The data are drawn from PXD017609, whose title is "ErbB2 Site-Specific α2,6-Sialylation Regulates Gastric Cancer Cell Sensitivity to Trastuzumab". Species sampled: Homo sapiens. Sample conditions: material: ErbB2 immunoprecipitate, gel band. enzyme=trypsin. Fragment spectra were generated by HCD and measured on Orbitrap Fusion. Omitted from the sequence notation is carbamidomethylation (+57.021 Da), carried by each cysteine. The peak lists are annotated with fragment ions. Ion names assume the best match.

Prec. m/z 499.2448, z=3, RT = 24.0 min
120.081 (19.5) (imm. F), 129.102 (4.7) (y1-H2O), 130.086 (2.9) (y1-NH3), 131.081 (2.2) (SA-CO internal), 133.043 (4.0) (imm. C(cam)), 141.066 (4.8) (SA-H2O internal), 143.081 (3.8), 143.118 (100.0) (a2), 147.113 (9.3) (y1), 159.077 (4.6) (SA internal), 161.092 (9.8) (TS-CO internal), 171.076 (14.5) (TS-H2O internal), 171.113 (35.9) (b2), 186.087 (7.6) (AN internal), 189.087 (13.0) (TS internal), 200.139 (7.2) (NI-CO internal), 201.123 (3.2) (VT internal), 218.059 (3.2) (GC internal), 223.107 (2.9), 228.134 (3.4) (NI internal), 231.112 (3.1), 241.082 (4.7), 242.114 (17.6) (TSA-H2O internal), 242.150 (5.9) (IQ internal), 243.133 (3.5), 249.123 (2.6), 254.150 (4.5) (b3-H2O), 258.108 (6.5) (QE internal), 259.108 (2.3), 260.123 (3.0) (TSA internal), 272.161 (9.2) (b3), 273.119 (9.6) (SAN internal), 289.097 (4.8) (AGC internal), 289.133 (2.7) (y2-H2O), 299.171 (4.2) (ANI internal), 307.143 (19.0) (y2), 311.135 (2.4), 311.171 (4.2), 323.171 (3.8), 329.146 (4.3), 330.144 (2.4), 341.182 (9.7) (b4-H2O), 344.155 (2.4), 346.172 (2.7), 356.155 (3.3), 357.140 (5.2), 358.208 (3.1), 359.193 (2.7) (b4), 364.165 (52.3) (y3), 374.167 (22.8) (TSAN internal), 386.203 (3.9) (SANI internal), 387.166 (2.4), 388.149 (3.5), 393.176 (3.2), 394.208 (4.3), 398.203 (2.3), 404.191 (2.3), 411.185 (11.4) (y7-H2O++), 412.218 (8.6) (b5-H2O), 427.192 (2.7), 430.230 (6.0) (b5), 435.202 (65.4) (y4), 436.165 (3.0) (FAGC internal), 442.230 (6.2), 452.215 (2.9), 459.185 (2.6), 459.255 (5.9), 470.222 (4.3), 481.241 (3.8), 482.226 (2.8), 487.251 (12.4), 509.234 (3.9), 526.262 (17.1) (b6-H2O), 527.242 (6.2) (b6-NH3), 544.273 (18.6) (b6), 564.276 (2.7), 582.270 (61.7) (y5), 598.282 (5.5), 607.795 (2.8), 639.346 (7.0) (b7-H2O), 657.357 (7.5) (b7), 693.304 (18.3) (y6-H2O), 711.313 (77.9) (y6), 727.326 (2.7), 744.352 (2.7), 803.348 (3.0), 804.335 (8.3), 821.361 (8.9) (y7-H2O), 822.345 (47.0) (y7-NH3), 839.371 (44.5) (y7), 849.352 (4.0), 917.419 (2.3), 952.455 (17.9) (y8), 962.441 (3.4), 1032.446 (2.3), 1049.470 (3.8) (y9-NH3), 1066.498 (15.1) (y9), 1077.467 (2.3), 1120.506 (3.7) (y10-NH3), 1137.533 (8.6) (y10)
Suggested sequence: AVTSANIQEFAGCK
ID confidence: 99%
Chemical formula: C63H102N18O22S
Monoisotopic mass: 1494.7137 Da
Backbone bonds with an ion: 12 of 13
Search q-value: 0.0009
Species: Homo sapiens
Precursor neutral mass: 1494.713 Da
Order not fixed by the main ion series: A1-V2